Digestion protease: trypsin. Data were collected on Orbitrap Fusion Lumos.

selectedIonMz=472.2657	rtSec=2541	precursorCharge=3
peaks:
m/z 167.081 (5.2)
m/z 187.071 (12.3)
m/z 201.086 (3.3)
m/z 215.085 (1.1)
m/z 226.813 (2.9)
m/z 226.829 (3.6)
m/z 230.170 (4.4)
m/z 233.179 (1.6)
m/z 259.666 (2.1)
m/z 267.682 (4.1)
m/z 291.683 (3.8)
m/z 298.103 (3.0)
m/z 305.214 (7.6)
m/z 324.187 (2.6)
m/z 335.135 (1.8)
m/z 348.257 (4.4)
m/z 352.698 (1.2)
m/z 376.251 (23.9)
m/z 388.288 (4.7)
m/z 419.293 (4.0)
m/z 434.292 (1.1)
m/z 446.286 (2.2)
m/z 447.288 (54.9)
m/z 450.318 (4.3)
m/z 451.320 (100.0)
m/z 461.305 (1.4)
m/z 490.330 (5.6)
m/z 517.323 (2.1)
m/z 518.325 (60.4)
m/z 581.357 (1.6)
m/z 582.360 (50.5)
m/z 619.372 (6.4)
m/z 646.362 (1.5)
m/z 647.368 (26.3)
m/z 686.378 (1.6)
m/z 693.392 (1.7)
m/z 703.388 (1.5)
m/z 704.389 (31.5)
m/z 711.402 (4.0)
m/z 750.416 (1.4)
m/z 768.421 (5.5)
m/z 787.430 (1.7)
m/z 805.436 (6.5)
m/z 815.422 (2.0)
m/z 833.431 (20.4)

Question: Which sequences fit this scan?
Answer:
* (+304.21)-AAAEGEMK(+304.21)	very strong, 99%

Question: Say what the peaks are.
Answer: 451.320 y1; 582.360 y2; 291.683 y2²⁺; 711.402 y3; 768.421 y4; 376.251 b1; 447.288 b2; 518.325 b3; 647.368 b4; 704.389 b5; 833.431 b6; 434.292 y1-NH3; 693.392 y3-H2O; 750.416 y4-H2O; 686.378 b5-H2O; 815.422 b6-H2O; 348.257 a1; 419.293 a2; 490.330 a3; 619.372 a4; 805.436 a6; 187.071 int EG; 201.086 int AE; 305.214 cleaved tag

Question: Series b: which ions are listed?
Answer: b1, b2, b3, b4, b5 and b6.

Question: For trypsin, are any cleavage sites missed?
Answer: No.

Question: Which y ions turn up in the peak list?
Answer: y1, y2, y3 and y4.